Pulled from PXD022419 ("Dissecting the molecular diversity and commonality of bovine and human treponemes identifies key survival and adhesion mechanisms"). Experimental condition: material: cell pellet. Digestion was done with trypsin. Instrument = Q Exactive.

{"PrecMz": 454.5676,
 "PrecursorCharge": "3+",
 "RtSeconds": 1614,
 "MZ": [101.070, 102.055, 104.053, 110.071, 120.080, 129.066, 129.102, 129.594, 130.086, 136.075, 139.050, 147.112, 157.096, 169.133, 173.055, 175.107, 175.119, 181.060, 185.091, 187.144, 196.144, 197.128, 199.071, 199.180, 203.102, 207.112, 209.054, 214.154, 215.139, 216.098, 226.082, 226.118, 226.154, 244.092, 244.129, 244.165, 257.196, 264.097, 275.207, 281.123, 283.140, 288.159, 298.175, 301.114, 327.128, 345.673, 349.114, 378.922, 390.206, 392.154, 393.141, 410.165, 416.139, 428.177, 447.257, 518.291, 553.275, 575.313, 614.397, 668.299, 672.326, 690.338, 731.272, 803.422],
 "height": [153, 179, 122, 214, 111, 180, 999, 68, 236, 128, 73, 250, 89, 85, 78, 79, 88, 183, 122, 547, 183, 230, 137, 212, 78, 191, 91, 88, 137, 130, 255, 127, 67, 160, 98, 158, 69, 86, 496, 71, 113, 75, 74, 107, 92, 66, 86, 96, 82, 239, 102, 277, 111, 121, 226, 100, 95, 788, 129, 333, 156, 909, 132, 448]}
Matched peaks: 147.112: y1 +K, 275.207: y2 +K, 447.257: y4 +GD, 518.291: y5 +A, 575.313: y6 +G, 288.159: y6^2+, 690.338: y7 +D, 345.673: y7^2+, 803.422: y8 +I, 244.092: b2 +EN, 129.102: y1-H2O, 130.086: y1-NH3, 257.196: y2-H2O, 129.594: y2-NH3^2+, 672.326: y7-H2O, 226.082: b2-H2O, 327.128: b3-H2O, 428.177: b4-H2O, 102.055: a1, 216.098: a2, 301.114: internal-DGAG
Rank 1: ENTTIIDGAGDKK, probability 0.99
Modifications: none
Chemical formula: C56H96N16O23
Monoisotopic mass: 1360.6834 Da
Bond coverage: 8 of 12
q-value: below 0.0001
Protein: Chaperonin GroEL (groEL, A0AA87TFM2)
Position in protein: 327-339
Measured neutral mass: 1360.681 Da
Stretches of unproven order: E1-N2, T3-I5, G10-D11